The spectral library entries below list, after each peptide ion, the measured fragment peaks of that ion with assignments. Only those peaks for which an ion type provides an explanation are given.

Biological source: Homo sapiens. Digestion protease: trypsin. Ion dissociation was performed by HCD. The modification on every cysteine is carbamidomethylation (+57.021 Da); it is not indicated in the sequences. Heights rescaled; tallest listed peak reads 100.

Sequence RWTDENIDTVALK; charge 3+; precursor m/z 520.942
(129.103,3) [y1-18]
(130.087,3) [y1-17]
(147.113,9) [y1]
(183.114,3) [internal TV-18]
(199.072,2) [internal TD-18]
(200.140,4) [internal NI-28]
(201.125,2) [internal TV]
(217.083,2) [internal TD]
(226.083,3) [internal EN-18]
(228.135,2) [internal NI]
(229.119,3) [internal ID]
(244.094,2) [internal EN]
(245.078,4) [internal DE]
(260.198,9) [y2]
(266.180,2) [y5^2]
(272.162,3) [internal TVA]
(298.140,2) [internal DTV-18]
(316.152,3) [internal DTV]
(331.235,15) [y3]
(335.653,2) [b5-18^2]
(343.190,10) [b2]
(344.657,4) [b5^2]
(380.236,4) [y7^2]
(387.189,8) [internal DTVA]
(392.675,2) [b6-18^2]
(401.679,4) [b6^2]
(430.304,12) [y4]
(444.237,14) [b3]
(449.709,2) [b7-17^2]
(458.221,3) [b7^2]
(507.224,2) [b8-17^2]
(515.267,5) [p-17^3]
(531.353,38) [y5]
(557.749,2) [b9-17^2]
(559.265,34) [b4]
(628.370,7) [y6-18]
(646.380,100) [y6]
(688.308,33) [b5]
(759.465,13) [y7]
(774.357,3) [a6]
(784.341,4) [b6-18]
(785.329,6) [b6-17]
(802.351,90) [b6]
(873.507,5) [y8]
(915.431,2) [b7]
(1013.437,4) [b8-17]
(1114.480,2) [b9-17]
Estimated confidence: 99%